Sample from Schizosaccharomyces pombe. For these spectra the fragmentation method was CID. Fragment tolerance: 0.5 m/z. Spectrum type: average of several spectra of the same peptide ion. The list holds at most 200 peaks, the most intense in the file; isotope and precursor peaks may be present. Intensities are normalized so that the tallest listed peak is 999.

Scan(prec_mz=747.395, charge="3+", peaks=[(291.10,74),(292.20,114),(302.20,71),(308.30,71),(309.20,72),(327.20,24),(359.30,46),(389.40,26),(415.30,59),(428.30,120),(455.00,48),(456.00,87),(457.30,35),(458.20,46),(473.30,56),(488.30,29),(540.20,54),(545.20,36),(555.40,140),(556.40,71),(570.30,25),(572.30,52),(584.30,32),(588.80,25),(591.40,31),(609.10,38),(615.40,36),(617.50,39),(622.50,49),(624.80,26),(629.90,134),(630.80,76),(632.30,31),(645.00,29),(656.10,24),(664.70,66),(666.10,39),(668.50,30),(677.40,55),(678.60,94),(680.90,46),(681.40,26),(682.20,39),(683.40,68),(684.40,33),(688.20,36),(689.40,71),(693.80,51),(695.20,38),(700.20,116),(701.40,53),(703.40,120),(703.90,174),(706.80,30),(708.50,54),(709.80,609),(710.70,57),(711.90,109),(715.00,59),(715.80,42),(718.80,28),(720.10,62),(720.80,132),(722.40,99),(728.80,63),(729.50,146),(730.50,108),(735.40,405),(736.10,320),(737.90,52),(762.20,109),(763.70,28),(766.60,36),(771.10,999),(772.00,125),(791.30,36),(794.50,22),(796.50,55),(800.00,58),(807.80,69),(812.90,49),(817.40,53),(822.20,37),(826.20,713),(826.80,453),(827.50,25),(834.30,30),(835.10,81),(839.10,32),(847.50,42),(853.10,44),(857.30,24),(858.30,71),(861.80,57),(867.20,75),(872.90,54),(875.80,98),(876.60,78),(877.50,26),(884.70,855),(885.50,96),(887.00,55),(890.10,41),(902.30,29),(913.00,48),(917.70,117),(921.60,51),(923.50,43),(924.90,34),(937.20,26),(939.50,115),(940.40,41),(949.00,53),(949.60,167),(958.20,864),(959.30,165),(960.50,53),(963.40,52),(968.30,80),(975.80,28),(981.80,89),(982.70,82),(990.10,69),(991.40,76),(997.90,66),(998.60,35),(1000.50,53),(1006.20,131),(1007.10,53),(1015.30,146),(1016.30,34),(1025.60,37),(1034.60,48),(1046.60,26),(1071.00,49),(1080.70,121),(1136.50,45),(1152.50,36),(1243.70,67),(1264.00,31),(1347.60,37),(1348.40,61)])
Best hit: NPNFVQPSIFHTQVLEELK, 99%
Calculated monoisotopic mass: 2239.1637 Da | Explained intensity: 31% | Source protein: Probable methionine--tRNA ligase, mitochondrial (SPAC27E2.06c, O14000) | Location: 204-222 | Taxon: Schizosaccharomyces pombe | Residues whose order the peaks leave open: F10-T12, Q13-K19
Annotation: 456.00 b(4)-NH3, 572.30 b(5), 678.60 y(11)^2, 700.20 b(6), 709.80 y(18)^3, 722.40 y(12)^2, 771.10 y(13)^2, 835.10 y(14)^2, 858.30 y(7), 884.70 y(15)^2, 958.20 y(16)^2, 981.80 b(17)-H2O^2, 1015.30 y(17)^2, 1243.70 y(10)